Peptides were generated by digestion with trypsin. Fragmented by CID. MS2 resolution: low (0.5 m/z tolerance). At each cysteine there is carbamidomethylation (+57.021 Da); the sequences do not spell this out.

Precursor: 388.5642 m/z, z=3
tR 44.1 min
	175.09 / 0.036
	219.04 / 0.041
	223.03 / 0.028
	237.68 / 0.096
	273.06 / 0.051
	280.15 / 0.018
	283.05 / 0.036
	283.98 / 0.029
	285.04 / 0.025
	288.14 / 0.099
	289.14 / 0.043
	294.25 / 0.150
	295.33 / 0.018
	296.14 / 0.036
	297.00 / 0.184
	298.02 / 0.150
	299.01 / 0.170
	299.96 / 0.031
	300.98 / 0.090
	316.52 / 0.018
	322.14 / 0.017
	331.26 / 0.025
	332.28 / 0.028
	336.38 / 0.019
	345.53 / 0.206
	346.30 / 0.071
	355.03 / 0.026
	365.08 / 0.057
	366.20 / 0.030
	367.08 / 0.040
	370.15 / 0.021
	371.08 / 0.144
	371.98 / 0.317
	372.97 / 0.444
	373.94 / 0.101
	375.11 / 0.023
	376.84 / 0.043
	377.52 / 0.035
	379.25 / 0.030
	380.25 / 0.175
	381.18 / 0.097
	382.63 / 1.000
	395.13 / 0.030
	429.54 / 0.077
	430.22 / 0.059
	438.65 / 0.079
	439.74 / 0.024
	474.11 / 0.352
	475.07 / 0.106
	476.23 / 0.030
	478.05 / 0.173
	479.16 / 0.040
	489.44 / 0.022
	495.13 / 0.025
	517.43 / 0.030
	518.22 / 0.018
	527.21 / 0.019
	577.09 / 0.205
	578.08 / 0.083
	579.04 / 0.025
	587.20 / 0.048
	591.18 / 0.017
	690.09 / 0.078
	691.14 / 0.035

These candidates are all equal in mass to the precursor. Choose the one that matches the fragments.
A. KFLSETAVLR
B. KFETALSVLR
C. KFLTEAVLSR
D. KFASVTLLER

Result: B, KFETALSVLR. Ion types: b and y; matched: 7 for A, 14 for B, 10 for C and 6 for D.

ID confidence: probable
Interpreted peaks: 175.09 -> y1+; 237.68 -> y4++; 288.14 -> y2+; 294.25 -> y5++; 345.53 -> b6++; 371.08 -> y7-H2O++; 380.25 -> y7++ or b7-H2O++; 382.63 -> parent-H2O+++; 474.11 -> y4+; 475.07 -> y4+ isotope; 478.05 -> a4+; 577.09 -> b5+; 578.08 -> b5+ isotope; 587.20 -> y5+; 690.09 -> b6+; 691.14 -> b6+ isotope